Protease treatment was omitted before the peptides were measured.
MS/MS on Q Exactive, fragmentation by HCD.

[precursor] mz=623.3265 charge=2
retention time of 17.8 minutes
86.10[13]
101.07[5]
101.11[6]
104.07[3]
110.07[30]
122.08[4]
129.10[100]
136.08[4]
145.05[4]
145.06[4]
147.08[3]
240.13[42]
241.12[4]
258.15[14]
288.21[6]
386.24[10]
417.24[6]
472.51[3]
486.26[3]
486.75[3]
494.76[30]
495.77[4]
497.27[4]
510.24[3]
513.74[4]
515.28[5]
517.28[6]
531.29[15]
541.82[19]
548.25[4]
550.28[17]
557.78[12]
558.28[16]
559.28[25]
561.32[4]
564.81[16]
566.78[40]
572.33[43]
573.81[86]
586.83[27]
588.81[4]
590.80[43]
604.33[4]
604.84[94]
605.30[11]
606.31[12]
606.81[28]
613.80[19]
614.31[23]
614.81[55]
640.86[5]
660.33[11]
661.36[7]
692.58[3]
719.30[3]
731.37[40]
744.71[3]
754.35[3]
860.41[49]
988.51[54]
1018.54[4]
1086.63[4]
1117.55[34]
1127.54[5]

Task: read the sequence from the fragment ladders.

The precursor has m/z 623.3265 and charge 2+, which gives a neutral mass of 1244.638 Da.

Reading from the C-terminal end, the y series starts at water plus a proton (19.018):
y2 288.21: +269.19 = a gap that could be L/I + R
y4 531.29: +243.08 = a gap that could be D + Q, or E + N
y5 660.33: +129.04 = E
y6 731.37: +71.04 = A
y7 860.41: +129.04 = E
y8 988.51: +128.10 = K
y9 1117.55: +129.04 = E
What is left from the last y ion to MH+: 128.10 = K

b series from the N-terminal end, starting value H+ (1.007):
b2 258.15: +257.14 = a gap that could be E + K, or R + T
b3 386.24: +128.09 = K
b4 515.28: +129.04 = E

Together the steps give KEKEAE<gap 243.08><gap 269.19>, with each open stretch written as its mass.

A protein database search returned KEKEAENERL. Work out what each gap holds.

243.08 Da is NE, whose residues add up to 243.086.
269.19 Da is RL, whose residues add up to 269.185.
Whole peptide: calculated 1244.636 Da, measured 1244.638.

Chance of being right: 0.99
Marked peaks:
614.81 → prec-NH3^2
988.51 → y8
860.41 → y7
240.13 → b2-H2O
731.37 → y6
1117.55 → y9
494.76 → y8^2
559.28 → y9^2
550.28 → y9-H2O^2
558.28 → b9^2 iso1
531.29 → y4
258.15 → b2
86.10 → immonium L/I
557.78 → b9^2
660.33 → y5
386.24 → b3
101.11 → a1
288.21 → y2
515.28 → b4
497.27 → b4-H2O
241.12 → b2-NH3